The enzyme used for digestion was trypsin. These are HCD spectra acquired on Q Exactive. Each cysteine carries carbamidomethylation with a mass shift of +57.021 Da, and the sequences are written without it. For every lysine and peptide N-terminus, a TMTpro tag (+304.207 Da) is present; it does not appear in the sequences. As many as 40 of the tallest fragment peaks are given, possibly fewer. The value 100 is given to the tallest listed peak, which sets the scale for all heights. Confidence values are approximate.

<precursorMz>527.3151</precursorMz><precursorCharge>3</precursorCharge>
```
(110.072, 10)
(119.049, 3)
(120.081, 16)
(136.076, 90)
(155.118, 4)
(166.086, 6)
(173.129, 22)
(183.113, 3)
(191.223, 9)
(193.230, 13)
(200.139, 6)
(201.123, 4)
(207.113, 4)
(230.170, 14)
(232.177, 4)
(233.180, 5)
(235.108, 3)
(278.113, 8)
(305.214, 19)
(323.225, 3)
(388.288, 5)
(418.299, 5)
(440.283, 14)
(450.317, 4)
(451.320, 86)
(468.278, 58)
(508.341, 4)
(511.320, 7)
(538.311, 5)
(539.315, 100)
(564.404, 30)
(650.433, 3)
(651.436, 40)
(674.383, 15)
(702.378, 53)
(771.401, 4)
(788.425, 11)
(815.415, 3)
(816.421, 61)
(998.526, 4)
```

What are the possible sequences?
YAYNISLK
Match confidence: high, 99%

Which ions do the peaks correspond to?
Imm-Y = 136.076; internal IS-CO = 173.129; internal IS-H2O = 183.113; internal IS = 201.123; internal AY-CO = 207.113; internal AY = 235.108; internal YN = 278.113; tag ion = 305.214; a1 = 440.283; y1 = 451.320; b1 = 468.278; a2 = 511.320; b2 = 539.315; y2 = 564.404; y3 = 651.436; a3 = 674.383; b3 = 702.378; a4 = 788.425; b4 = 816.421; b6-H2O = 998.526